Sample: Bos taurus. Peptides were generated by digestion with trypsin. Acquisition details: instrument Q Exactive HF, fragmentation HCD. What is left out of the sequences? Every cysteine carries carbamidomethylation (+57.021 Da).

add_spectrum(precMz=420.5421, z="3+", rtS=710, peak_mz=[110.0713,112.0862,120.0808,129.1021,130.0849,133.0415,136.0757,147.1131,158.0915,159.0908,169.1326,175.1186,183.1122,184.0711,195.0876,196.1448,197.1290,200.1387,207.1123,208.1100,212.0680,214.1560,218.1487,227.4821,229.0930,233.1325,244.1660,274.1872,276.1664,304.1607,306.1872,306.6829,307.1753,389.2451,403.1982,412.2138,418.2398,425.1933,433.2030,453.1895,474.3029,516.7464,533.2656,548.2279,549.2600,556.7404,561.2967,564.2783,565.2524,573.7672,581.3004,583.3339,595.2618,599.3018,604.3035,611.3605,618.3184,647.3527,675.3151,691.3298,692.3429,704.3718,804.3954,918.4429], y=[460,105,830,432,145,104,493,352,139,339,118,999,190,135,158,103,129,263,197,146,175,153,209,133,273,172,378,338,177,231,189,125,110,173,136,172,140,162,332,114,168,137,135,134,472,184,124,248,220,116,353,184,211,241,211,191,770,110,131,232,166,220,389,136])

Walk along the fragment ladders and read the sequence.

Precursor at m/z 420.5421 and 3+, hence neutral mass 1258.604 Da.

The y series goes from the C-terminus, and its starting value is water plus a proton (19.018):
y1 175.1186: +156.1008 = R
y2 304.1607: +129.0421 = E
y3 433.2030: +129.0423 = E
y4 561.2967: +128.0937 = K
y5 618.3184: +57.0217 = G
y6 804.3954: +186.0770 = W
y7 918.4429: +114.0475 = N
MH+ minus the last y ion: 341.17 = a gap, left open

Result: {341.17}NWGKEER, incomplete where a mass is shown.

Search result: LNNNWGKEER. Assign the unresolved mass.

LNN weighs 341.170, for the gap of 341.17.
Whole peptide: calculated 1258.605 Da, measured 1258.604.

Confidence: near certain
Peak identities:
y1 +R	175.1186
y2 +E	304.1607
y3 +E	433.2030
y4 +K	561.2967
y5 +G	618.3184
y6 +W	804.3954
y7 +N	918.4429
y8++ +N	516.7464
y9++ +N	573.7672
y1-NH3	158.0915
y9-NH3++	565.2524
a2	200.1387
Imm-R-NH3	112.0862
Imm-W	159.0908